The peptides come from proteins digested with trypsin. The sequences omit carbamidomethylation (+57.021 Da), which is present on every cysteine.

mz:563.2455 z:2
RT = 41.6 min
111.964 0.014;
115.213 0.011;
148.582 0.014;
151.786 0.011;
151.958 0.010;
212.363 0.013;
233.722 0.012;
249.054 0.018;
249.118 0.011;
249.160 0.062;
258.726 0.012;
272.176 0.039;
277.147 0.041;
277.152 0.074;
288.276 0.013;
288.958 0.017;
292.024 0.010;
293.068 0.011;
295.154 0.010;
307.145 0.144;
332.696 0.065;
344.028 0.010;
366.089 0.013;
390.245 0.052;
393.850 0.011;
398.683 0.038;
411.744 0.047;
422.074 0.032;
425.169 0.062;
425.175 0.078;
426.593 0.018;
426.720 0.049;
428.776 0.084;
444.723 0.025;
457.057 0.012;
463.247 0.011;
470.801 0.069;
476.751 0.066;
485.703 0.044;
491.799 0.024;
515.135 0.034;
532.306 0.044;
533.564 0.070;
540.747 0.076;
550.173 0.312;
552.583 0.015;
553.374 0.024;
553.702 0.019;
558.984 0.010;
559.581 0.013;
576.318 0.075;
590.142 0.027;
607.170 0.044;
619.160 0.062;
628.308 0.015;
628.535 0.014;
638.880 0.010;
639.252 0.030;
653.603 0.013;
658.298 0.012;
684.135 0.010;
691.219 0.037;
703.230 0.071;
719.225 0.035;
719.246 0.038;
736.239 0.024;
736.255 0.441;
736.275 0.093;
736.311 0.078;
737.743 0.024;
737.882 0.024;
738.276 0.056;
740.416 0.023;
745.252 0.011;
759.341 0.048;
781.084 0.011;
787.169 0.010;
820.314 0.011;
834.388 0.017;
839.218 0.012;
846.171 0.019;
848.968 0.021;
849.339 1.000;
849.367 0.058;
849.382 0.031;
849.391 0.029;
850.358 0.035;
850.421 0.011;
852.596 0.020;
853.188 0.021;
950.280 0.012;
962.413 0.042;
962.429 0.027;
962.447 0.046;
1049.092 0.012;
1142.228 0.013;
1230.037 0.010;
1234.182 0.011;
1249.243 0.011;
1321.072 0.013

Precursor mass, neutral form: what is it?
1124.476 Da = 2 × (m/z − 1.00728).

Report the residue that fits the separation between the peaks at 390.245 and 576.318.
They sit 186.073 apart, and that matches tryptophan (W) (residue mass 186.079).

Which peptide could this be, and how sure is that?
{"YLLWY(ph)CK": 0.99}

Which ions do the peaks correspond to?
249.160 = a2, 277.152 = b2, 307.145 = y2, 390.245 = b3, 425.169 = y5++, 550.173 = y3, 576.318 = b4, 703.230 = int. LWY(ph)C, 719.225 = y4-NH3, 736.255 = y4, 849.339 = y5, 962.413 = y6

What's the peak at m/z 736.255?
m/z 736.255 = y4; the last 4 residues (WYCK), charge 1+.

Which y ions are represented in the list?
y2, y3, y4, y5 and y6.

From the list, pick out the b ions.
b2, b3 and b4.